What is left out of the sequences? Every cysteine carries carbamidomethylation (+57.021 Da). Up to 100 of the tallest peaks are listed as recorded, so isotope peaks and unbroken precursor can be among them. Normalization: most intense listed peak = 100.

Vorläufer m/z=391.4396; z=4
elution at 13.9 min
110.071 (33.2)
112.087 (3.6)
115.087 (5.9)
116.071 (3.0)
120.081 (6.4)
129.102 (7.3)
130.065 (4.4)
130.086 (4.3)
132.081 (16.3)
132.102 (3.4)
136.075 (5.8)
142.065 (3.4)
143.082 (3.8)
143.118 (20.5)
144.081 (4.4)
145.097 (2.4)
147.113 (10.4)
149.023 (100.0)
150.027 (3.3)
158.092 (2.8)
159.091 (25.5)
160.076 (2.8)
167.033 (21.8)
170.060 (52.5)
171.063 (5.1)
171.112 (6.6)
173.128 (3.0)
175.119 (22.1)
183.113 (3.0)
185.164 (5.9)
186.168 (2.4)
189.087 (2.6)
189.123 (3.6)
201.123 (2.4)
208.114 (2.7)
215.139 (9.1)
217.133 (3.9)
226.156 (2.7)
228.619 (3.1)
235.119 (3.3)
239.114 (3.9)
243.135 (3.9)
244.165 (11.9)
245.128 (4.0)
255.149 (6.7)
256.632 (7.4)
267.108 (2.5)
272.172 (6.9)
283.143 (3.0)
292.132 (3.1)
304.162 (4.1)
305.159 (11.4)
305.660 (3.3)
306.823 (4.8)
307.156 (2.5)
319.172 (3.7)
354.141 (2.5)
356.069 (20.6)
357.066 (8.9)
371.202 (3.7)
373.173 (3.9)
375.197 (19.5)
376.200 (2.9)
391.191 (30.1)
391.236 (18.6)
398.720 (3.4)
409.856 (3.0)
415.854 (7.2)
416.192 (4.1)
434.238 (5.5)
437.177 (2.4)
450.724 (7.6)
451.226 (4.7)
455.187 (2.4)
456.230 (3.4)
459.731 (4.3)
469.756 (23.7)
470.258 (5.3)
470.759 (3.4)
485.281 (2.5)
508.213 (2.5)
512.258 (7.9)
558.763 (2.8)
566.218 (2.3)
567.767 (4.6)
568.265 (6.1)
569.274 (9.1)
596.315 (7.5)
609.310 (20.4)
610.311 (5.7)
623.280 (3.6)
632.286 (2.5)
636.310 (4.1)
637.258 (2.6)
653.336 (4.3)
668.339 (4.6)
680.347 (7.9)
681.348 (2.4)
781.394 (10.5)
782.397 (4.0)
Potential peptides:
* WLESEHTAPHAER | 0.99
Calculated monoisotopic mass: 1561.7274 Da; Matched intensity: 30%; Bonds covered: 10 of 12; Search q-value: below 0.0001; Neutral mass: 1561.729 Da; Order not fixed by the main ion series: W1-L2, S4-E5
Peak assignments: y(1) 175.12, y(2) 304.16, y(3) 375.20, y(4) 512.26, y(4)^2+ 256.63, y(5) 609.31, y(5)^2+ 305.16, y(6) 680.35, y(7) 781.39, y(8)^2+ 459.73, y(8)^3+ 306.82, y(10)^2+ 567.77, y(11)^2+ 632.29, y(1)-NH3 158.09, y(8)-H2O^2+ 450.72, y(10)-H2O^2+ 558.76, y(11)-H2O^2+ 623.28, a(2) 272.17, internal SEH 354.14, internal SEHT 455.19, H immonium 110.07, R-NH3 immonium 112.09, W immonium 159.09, y(5)^2+ isotope 305.66, y(8)^3+ isotope 307.16, y(3) isotope 376.20, y(8)-H2O^2+ isotope 451.23, y(10)^2+ isotope 568.27, y(5) isotope 610.31, y(6) isotope 681.35, y(7) isotope 782.40

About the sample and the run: The sample was digested using trypsin. For these measurements the instrument was Q Exactive and fragmentation was done by HCD.